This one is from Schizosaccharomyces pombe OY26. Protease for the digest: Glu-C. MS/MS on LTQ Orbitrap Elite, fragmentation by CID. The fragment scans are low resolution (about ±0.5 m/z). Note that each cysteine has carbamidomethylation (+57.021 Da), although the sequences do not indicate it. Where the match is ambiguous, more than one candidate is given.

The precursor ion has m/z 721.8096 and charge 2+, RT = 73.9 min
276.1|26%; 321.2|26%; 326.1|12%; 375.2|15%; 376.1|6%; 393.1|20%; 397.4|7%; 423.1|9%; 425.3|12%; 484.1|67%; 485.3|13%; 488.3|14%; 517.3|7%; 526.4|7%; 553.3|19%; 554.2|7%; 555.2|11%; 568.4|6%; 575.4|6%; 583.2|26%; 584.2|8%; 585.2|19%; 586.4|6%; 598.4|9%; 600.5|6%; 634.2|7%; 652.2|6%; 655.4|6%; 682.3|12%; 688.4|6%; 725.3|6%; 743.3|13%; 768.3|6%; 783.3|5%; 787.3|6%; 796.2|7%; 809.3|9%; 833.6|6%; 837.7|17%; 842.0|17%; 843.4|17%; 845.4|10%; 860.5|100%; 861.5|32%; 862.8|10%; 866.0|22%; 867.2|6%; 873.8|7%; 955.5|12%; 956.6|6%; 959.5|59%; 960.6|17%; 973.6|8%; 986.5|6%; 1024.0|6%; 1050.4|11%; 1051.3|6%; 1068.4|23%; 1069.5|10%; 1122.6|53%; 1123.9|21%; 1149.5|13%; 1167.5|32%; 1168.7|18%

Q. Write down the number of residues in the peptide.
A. Residue count: 11.

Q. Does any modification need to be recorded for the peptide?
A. No, nothing to report.

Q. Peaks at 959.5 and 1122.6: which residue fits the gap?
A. The gap amounts to 163.1; the matching residue is tyrosine (Y) at residue mass 163.1.

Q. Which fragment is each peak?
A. 276.1 -> y2 +KE; 375.2 -> y3 +V; 488.3 -> y4 +I; 860.5 -> y7 +CPD; 959.5 -> y8 +V; 1122.6 -> y9 +Y; 321.2 -> b2 +CC; 484.1 -> b3 +Y; 583.2 -> b4 +V; 743.3 -> b5 +C; 1068.4 -> b8 +PDI; 1167.5 -> b9 +V; 682.3 -> y6-H2O; 843.4 -> y7-NH3; 725.3 -> b5-H2O; 1050.4 -> b8-H2O; 1149.5 -> b9-H2O; 555.2 -> a4; 485.3 -> b3 M+1; 584.2 -> b4 M+1; 861.5 -> y7 M+1; 960.6 -> y8 M+1; 1051.3 -> b8-H2O M+1; 1069.5 -> b8 M+1

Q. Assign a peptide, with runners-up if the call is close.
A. CCYVCPDIVKE - 0.99

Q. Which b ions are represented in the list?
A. b2, b3, b4, b5, b8 and b9.

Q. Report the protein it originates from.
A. Actin-related protein 3 (act2, P32390), residues 244 to 254.